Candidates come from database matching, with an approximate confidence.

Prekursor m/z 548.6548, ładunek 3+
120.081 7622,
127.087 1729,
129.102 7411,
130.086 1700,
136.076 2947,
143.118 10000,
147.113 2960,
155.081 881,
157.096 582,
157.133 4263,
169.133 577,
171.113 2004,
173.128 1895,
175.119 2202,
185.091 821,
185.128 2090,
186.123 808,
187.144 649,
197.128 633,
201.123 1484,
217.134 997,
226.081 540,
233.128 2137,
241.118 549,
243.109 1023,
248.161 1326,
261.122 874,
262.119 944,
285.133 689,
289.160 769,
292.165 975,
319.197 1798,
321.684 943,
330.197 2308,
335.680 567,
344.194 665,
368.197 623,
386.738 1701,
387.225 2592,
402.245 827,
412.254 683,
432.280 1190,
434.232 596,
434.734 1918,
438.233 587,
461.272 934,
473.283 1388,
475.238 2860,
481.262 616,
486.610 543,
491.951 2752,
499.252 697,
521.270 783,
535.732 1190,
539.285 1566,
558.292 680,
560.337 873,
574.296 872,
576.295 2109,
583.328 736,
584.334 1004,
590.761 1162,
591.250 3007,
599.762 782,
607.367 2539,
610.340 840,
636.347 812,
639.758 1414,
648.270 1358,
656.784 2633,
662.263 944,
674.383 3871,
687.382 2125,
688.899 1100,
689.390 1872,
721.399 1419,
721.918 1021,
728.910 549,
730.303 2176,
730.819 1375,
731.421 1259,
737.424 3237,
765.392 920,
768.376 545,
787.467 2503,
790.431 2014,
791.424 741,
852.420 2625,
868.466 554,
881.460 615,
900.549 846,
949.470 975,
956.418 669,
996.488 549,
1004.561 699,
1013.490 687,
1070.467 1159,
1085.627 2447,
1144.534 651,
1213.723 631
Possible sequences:
  GIPYKGQILNQIATK [0.99]
Mods: none; Calculated monoisotopic mass: 1642.9406 Da; Intensity explained: 36%; Backbone bonds with an ion: 12 of 14; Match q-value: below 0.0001; Neutral mass: 1642.943 Da
Peak annotations: 129.102 y1-H2O, 130.086 y1-NH3, 136.076 imm Y, 143.118 a2, 147.113 y1, 171.113 b2, 248.161 y2, 319.197 y3, 412.254 int. GQIL, 432.280 y4, 491.951 y13(3+), 560.337 y5, 574.296 int. PYKGQ, 607.367 y11(2+), 674.383 y6, 687.382 int. PYKGQI, 688.899 y12(2+), 728.910 y13-NH3(2+), 737.424 y13(2+), 787.467 y7, 900.549 y8, 1085.627 y10, 1213.723 y11

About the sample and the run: Source species: Maribacter sp. MAR_2009_72. Sample conditions: strain: MAR_2009_72 (DSM 29384); material: cells; medium: HaHa_100V with 0.3 g/L casamino acids; treatment: galactose; dose: 2 g/L; time: harvest at OD600 0.25. Protease for the digest: trypsin. Which instrument and fragmentation? Q Exactive HF and HCD.